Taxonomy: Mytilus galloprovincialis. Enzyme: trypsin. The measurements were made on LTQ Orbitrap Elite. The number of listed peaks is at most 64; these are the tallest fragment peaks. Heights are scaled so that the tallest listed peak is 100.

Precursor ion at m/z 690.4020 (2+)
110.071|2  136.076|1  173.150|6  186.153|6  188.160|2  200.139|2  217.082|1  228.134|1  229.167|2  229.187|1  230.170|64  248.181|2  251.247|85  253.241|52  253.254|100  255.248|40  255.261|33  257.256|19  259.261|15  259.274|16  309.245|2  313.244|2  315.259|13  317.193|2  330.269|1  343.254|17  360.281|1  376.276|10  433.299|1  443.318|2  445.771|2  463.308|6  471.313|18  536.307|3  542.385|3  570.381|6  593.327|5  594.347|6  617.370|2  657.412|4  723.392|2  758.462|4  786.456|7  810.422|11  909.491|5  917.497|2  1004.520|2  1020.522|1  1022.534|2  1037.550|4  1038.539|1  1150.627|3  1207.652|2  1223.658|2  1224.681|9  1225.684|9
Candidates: {"K[TMT6plex]EAVEMSK[TMT6plex]": "less likely", "[TMT6plex]-KEAVEMSK[TMT6plex]": "less likely"}
The site of the modification is ambiguous.
Observed mass: 1378.789 Da
Assigned peaks (first sequence):
m/z 376.276: y(1)
m/z 463.308: y(2)
m/z 594.347: y(3)
m/z 723.392: y(4)
m/z 1022.534: y(7)
m/z 657.412: b(4)
m/z 786.456: b(5)
m/z 917.497: b(6)
m/z 1004.520: b(7)
m/z 330.269: a(1)
m/z 758.462: a(5)
m/z 230.170: intact tag